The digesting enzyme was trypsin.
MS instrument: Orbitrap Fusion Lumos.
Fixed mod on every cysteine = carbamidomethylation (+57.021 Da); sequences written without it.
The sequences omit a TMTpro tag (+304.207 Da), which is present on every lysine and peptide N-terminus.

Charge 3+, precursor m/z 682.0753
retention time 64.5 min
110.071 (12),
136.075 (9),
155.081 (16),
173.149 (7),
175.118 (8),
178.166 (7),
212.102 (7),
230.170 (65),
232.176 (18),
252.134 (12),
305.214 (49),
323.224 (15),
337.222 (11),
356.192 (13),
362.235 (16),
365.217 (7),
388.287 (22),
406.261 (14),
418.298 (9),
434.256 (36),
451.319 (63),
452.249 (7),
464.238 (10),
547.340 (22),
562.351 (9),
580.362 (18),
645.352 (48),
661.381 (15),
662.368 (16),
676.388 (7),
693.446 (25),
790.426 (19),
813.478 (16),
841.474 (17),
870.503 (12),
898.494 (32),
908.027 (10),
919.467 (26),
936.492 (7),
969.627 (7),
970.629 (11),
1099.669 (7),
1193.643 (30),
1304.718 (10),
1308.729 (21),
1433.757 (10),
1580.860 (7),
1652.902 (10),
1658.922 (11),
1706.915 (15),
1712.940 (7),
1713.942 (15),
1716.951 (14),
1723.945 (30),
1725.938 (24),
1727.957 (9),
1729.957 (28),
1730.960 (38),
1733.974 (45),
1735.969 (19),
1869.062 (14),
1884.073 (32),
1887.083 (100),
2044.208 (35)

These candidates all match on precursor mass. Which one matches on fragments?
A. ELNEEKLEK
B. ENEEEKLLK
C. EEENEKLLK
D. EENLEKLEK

A = ELNEEKLEK. Totals of matched b and y ions: 9 for A, 2 for B, 2 for C and 7 for D.

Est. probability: 99%
Fragment annotation: whole tag (305.214) | a1 (406.261) | b1 (434.256) | y1 (451.319) | b2 (547.340) | y2-H2O (562.351) | y2 (580.362) | b3 (661.381) | b6++ (676.388) | y3 (693.446) | b4 (790.426) | b5 (919.467) | parent (2044.208)